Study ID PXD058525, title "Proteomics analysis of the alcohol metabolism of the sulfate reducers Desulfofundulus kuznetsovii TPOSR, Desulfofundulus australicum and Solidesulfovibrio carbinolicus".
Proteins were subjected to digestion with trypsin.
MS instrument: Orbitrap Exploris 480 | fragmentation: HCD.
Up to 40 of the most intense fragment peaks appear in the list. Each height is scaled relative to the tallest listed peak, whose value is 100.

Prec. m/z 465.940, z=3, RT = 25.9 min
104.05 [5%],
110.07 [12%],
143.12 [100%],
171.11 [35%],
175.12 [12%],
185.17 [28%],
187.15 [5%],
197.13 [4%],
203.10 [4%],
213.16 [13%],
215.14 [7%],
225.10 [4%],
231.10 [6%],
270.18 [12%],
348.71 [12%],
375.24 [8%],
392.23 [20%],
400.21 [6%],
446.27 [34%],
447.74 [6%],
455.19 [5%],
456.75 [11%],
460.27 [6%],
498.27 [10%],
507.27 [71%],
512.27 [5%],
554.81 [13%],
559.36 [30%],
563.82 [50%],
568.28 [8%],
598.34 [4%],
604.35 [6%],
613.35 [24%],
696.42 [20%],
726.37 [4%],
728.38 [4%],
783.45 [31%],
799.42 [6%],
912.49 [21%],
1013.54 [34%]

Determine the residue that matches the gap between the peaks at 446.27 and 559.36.
Between the peaks lies a gap of 113.09, matching leucine or isoleucine (L/I), for which the residue mass is 113.08.

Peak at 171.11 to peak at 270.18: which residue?
The spacing of 99.07 matches valine (V), whose residue mass is 99.07.

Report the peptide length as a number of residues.
Length: 13 residues.

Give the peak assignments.
  175.12 y1 +R
  375.24 y3 +SL
  446.27 y4 +A
  559.36 y5 +I
  696.42 y6 +H
  348.71 y6^2
  783.45 y7 +S
  392.23 y7^2
  912.49 y8 +E
  456.75 y8^2
  1013.54 y9 +T
  507.27 y9^2
  563.82 y10^2 +L
  171.11 b2 +GI
  270.18 b3 +V
  554.81 b11^2
  447.74 y8-18^2
  498.27 y9-18^2
  604.35 y11-18^2
  143.12 a2
  185.17 int(IV-28)
  187.15 int(LT-28)
  197.13 int(LT-18)
  203.10 int(TE-28)
  213.16 int(IV)
  215.14 int(LT)
  225.10 int(SH)
  231.10 int(TE)
  455.19 int(TESH)
  110.07 imm. H

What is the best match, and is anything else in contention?
GIVLTESHIASLR, probability 99%

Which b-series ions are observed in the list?
b2, b3 and b11.

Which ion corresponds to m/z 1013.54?
Identity of m/z 1013.54: y9 - the last 9 residues (TESHIASLR), charge 1+.

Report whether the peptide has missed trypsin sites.
No.